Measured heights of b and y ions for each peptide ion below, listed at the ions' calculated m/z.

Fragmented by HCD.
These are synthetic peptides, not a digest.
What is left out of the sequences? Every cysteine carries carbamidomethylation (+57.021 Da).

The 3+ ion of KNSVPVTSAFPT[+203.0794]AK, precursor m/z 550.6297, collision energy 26
• 147.11 (5) "y1"
• 218.15 (9) "y2"
• 243.15 (15) "b2"
• 263.65 (20) "b5^2+"
• 310.17 (3) "y4^2+"
• 313.19 (3) "b6^2+"
• 330.18 (6) "b3"
• 363.71 (9) "b7^2+"
• 407.23 (2) "b8^2+"
• 429.25 (100) "b4"
• 442.75 (5) "b9^2+"
• 526.30 (10) "b5"
• 619.33 (61) "y4"
• 625.37 (35) "b6"
• 726.41 (15) "b7"
• 766.40 (28) "y5"
• 813.45 (8) "b8"
• 837.44 (8) "y6"
• 884.48 (34) "b9"
• 924.47 (15) "y7"
• 1025.52 (8) "y8"
• 1031.55 (18) "b10"
• 1320.70 (2) "y11"

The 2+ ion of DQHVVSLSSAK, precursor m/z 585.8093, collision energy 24
• 147.11 (5) "y1"
• 218.15 (3) "y2"
• 244.09 (11) "b2"
• 305.18 (3) "y3"
• 381.15 (31) "b3"
• 392.21 (5) "y4"
• 464.27 (100) "y9^2+"
• 480.22 (31) "b4"
• 505.30 (3) "y5"
• 528.30 (34) "y10^2+"
• 579.29 (13) "b5"
• 592.33 (19) "y6"
• 666.32 (2) "b6"
• 691.40 (49) "y7"
• 779.40 (1) "b7"
• 790.47 (34) "y8"
• 866.44 (2) "b8"
• 927.53 (23) "y9"

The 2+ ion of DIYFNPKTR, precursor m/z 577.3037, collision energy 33
• 175.12 (13) "y1"
• 229.12 (47) "b2"
• 251.16 (5) "y4^2+"
• 276.17 (8) "y2"
• 308.18 (13) "y5^2+"
• 381.72 (16) "y6^2+"
• 392.18 (24) "b3"
• 404.26 (4) "y3"
• 463.25 (53) "y7^2+"
• 501.31 (100) "y4"
• 519.79 (5) "y8^2+"
• 539.25 (2) "b4"
• 615.36 (81) "y5"
• 762.43 (100) "y6"
• 925.49 (92) "y7"